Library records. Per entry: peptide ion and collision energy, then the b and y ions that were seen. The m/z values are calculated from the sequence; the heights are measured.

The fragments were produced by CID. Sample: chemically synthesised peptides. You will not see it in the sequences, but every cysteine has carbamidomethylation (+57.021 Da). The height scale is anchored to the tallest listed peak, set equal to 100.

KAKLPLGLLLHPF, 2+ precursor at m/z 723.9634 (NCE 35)
263.139 / 32.3 "y2", 326.231 / 0.3 "b6++", 328.234 / 5.9 "b3", 370.229 / 0.3 "y6++", 398.739 / 0.2 "y7++", 400.198 / 7.1 "y3", 411.284 / 0.9 "b8++", 441.318 / 17.5 "b4", 455.281 / 0.5 "y8++", 467.826 / 1.5 "b9++"
503.808 / 3.0 "y9++", 513.282 / 4.3 "y4", 524.368 / 1.3 "b10++", 538.371 / 2.2 "b5", 560.350 / 3.6 "y10++", 592.898 / 89.5 "b11++", 624.397 / 15.0 "y11++", 626.366 / 10.0 "y5", 641.424 / 41.7 "b12++", 651.455 / 5.3 "b6"
659.916 / 24.3 "y12++", 708.477 / 2.6 "b7", 739.450 / 2.5 "y6", 796.472 / 7.5 "y7", 821.561 / 8.1 "b8", 909.556 / 3.2 "y8", 934.645 / 6.9 "b9", 1006.608 / 100.0 "y9", 1047.729 / 26.2 "b10", 1119.693 / 19.9 "y10"
1184.788 / 76.3 "b11", 1247.787 / 2.8 "y11", 1281.841 / 0.3 "b12", 1318.825 / 2.4 "y12"

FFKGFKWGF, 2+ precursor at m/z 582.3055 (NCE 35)
166.086 / 1.2 "y1", 223.108 / 4.1 "y2", 240.634 / 0.2 "b4++", 269.145 / 0.7 "y4++", 295.144 / 11.4 "b2", 314.168 / 0.6 "b5++", 342.679 / 0.1 "y5++", 371.190 / 0.2 "y6++", 378.216 / 0.3 "b6++", 409.187 / 9.9 "y3"
423.239 / 5.9 "b3", 435.237 / 89.7 "y7++", 471.255 / 17.1 "b7++", 480.261 / 8.5 "b4", 499.766 / 21.3 "b8++", 508.771 / 37.0 "y8++", 537.282 / 13.5 "y4", 627.329 / 12.3 "b5", 684.350 / 10.9 "y5", 741.372 / 100.0 "y6"
755.424 / 16.2 "b6", 869.467 / 54.1 "y7", 941.503 / 5.3 "b7", 998.525 / 4.6 "b8", 1016.535 / 2.9 "y8"

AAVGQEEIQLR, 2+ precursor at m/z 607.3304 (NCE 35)
175.119 / 2.2 "y1", 242.150 / 6.7 "b3", 288.203 / 13.4 "y2", 299.171 / 3.8 "b4", 394.219 / 0.1 "y6++", 416.262 / 31.6 "y3", 427.230 / 7.8 "b5", 458.248 / 5.3 "y7++", 486.759 / 6.9 "y8++", 529.346 / 20.4 "y4"
536.293 / 100.0 "y9++", 556.273 / 8.2 "b6", 571.812 / 5.7 "y10++", 658.388 / 26.0 "y5", 685.315 / 8.3 "b7", 787.431 / 41.3 "y6", 798.399 / 16.4 "b8", 915.489 / 13.9 "y7", 926.458 / 11.0 "b9", 972.511 / 54.9 "y8"
1039.542 / 12.4 "b10", 1071.579 / 3.8 "y9", 1142.616 / 0.1 "y10"

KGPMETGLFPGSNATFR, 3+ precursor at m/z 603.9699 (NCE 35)
175.119 / 0.1 "y1", 186.124 / 0.2 "b2", 212.121 / 0.1 "y3++", 272.133 / 0.2 "b5++", 283.176 / 0.1 "b3", 304.661 / 0.2 "y5++", 322.187 / 1.7 "y2", 348.177 / 0.5 "y6++", 351.168 / 0.2 "b7++", 376.688 / 0.1 "y7++"
407.710 / 3.2 "b8++", 414.217 / 0.5 "b4", 423.235 / 4.7 "y3", 425.214 / 100.0 "y8++", 481.244 / 27.9 "b9++", 494.272 / 3.3 "y4", 498.749 / 17.8 "y9++", 529.771 / 3.8 "b10++", 543.260 / 1.0 "b5", 555.291 / 0.4 "y10++"
558.281 / 3.0 "b11++", 583.801 / 1.3 "y11++", 608.315 / 0.3 "y5", 634.325 / 0.3 "y12++", 644.307 / 0.4 "b6", 658.819 / 2.6 "b13++", 694.337 / 6.8 "b14++", 695.347 / 5.8 "y6", 701.329 / 1.3 "b7", 752.369 / 6.8 "y7"
764.367 / 0.3 "y14++", 814.413 / 23.7 "b8", 818.395 / 1.1 "b16++", 841.404 / 0.3 "y16++", 849.421 / 35.7 "y8", 961.481 / 56.7 "b9", 996.490 / 0.8 "y9", 1109.574 / 0.1 "y10", 1115.555 / 0.2 "b11", 1166.595 / 0.1 "y11"

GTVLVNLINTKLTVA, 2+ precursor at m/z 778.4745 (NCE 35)
258.145 / 0.7 "b3", 290.171 / 2.9 "y3", 371.229 / 2.1 "b4", 403.255 / 2.5 "y4", 430.266 / 0.8 "y8++", 470.297 / 6.0 "b5", 531.350 / 6.1 "y5", 577.351 / 4.9 "b11++", 584.340 / 2.6 "b6", 593.364 / 2.0 "y11++"
632.398 / 6.9 "y6", 633.893 / 7.3 "b12++", 649.906 / 2.7 "y12++", 684.417 / 38.6 "b13++", 697.424 / 12.7 "b7", 699.440 / 2.2 "y13++", 733.951 / 100.0 "b14++", 746.441 / 30.6 "y7", 810.508 / 8.2 "b8", 859.525 / 11.5 "y8"
924.551 / 4.2 "b9", 972.609 / 3.5 "y9", 1025.599 / 6.8 "b10", 1086.652 / 8.9 "y10", 1153.694 / 9.3 "b11", 1185.720 / 3.5 "y11", 1266.778 / 16.0 "b12", 1298.804 / 0.7 "y12", 1367.826 / 17.4 "b13", 1397.873 / 0.1 "y13"

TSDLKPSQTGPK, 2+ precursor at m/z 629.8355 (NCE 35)
189.087 / 1.4 "b2", 244.166 / 1.5 "y2", 301.187 / 2.1 "y3", 304.114 / 20.3 "b3", 365.193 / 0.1 "b7++", 402.235 / 1.9 "y4", 417.198 / 11.0 "b4", 421.740 / 3.4 "y8++", 429.222 / 1.4 "b8++", 478.282 / 10.0 "y9++"
479.746 / 0.3 "b9++", 508.256 / 0.1 "b10++", 530.293 / 2.5 "y5", 535.796 / 13.2 "y10++", 545.293 / 5.1 "b5", 579.312 / 4.7 "y11++", 617.325 / 2.1 "y6", 642.346 / 0.4 "b6", 714.378 / 100.0 "y7", 729.378 / 0.4 "b7"
842.473 / 16.0 "y8", 857.436 / 1.2 "b8", 955.557 / 3.5 "y9", 958.484 / 0.6 "b9", 1015.505 / 2.2 "b10", 1070.584 / 1.6 "y10", 1112.558 / 0.8 "b11"